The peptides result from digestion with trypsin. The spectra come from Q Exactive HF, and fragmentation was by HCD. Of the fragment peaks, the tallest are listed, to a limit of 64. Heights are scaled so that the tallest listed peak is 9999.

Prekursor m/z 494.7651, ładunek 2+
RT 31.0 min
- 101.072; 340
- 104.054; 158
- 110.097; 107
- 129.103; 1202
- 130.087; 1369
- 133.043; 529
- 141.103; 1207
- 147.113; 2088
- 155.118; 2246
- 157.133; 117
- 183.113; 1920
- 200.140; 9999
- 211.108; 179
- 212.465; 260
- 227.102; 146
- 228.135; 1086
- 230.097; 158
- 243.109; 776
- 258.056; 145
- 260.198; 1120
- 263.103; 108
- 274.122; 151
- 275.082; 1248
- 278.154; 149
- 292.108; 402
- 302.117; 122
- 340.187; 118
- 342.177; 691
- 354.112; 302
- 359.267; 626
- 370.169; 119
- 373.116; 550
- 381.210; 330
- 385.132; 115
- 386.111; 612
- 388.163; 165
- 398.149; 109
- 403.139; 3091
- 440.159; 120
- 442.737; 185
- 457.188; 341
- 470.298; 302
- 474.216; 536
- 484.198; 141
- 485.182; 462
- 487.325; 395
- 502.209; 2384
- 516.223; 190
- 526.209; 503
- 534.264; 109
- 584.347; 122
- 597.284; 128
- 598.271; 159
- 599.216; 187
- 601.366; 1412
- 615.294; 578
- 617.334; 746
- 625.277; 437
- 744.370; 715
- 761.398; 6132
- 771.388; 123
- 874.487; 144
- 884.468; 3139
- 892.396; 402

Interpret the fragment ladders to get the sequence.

Precursor m/z 494.7651, charge 2+, neutral mass 987.516 Da.

Starting from water plus a proton (19.018), the y series reads from the C-terminus:
y1 147.113: +128.095 = K
y2 260.198: +113.085 = L/I
y3 359.267: +99.069 = V
y4 487.325: +128.058 = Q
y5 601.366: +114.041 = N
y6 761.398: +160.032 = C(+57.02)
y7 874.487: +113.089 = L/I
Delta mass, final y ion to intact peptide (MH+): 114.04 = N

b ions: N-terminus first, starting mass one proton (1.007):
b2 228.135: +227.128 = a gap consistent with A + R, or L/I + N, or Q + V
b3 388.163: +160.028 = C(+57.02)
b4 502.209: +114.046 = N

NIC(+57.02)NQVIK matches; calculated mass 987.517 Da. The masses do not tell L from I, so that choice is not read from the ladders.

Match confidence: firm
Peaks accounted for:
  147.11 y1
  260.20 y2
  359.27 y3
  487.33 y4
  601.37 y5
  761.40 y6
  874.49 y7
  228.14 b2
  388.16 b3
  502.21 b4
  129.10 y1-H2O
  130.09 y1-NH3
  470.30 y4-NH3
  584.35 y5-NH3
  744.37 y6-NH3
  211.11 b2-NH3
  484.20 b4-H2O
  485.18 b4-NH3
  200.14 a2
  474.22 a4
  243.11 internal NQ
  274.12 internal IC(+57.02)
  275.08 internal C(+57.02)N
  342.18 internal NQV
  403.14 internal C(+57.02)NQ
  516.22 internal IC(+57.02)NQ
  101.07 Q immonium
  133.04 C(cam) immonium